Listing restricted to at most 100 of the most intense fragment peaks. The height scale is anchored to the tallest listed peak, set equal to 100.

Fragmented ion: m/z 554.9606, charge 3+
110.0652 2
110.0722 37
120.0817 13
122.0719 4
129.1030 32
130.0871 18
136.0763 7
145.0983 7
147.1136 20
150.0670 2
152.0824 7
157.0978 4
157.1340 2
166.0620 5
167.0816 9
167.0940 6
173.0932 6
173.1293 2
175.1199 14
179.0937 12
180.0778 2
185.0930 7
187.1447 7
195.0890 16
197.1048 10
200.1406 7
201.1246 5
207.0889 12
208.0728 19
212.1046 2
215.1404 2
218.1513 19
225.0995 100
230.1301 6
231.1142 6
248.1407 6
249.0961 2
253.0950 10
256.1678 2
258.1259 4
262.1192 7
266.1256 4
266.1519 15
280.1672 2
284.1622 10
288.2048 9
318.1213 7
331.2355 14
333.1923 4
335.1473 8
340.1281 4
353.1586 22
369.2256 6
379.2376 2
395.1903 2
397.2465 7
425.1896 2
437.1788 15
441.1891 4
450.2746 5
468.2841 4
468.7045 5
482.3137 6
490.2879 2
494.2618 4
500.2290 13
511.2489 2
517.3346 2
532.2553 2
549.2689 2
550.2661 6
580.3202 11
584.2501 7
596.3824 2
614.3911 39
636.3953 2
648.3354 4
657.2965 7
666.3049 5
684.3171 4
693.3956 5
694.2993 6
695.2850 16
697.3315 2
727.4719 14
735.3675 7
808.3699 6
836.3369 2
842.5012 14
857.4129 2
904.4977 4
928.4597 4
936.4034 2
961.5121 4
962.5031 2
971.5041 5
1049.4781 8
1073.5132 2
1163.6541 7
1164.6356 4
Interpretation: SHQFPSHDLPSVLAK (0.99)
Mods: none
Chemical formula: C75H115N21O22
Calculated monoisotopic mass: 1661.8526 Da
Precursor mass error: +4.5 ppm
Cleavages seen: 11 of 14
Precursor neutral mass: 1661.860 Da
Order not shown by the fragments: S1-H2, P5-S6, S11-V12
Peak assignments: 147.1136 y1, 218.1513 y2, 331.2355 y3, 517.3346 y5, 614.3911 y6, 727.4719 y7, 842.5012 y8, 490.2879 y9^2, 1163.6541 y11, 225.0995 b2, 353.1586 b3, 500.2290 b4, 684.3171 b6, 936.4034 b8, 468.7045 b8^2, 1049.4781 b9, 129.1030 y1-H2O, 130.0871 y1-NH3, 200.1406 y2-H2O, 201.1246 y2-NH3, 596.3824 y6-H2O, 207.0889 b2-H2O, 335.1473 b3-H2O, 666.3049 b6-H2O, 197.1048 a2, 157.0978 int. PS-CO, 167.0816 int. PS-H2O, 185.0930 int. PS, 253.0950 int. HD, 266.1256 int. HQ, 266.1519 int. PSV-H2O, 284.1622 int. PSV, 340.1281 int. SHD, 397.2465 int. LPSV, 437.1788 int. PSHD, 468.2841 int. PSVLA, 550.2661 int. PSHDL, 110.0722 immonium H, 120.0817 immonium F

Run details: Taxon: Homo sapiens. For these spectra the fragmentation method was HCD.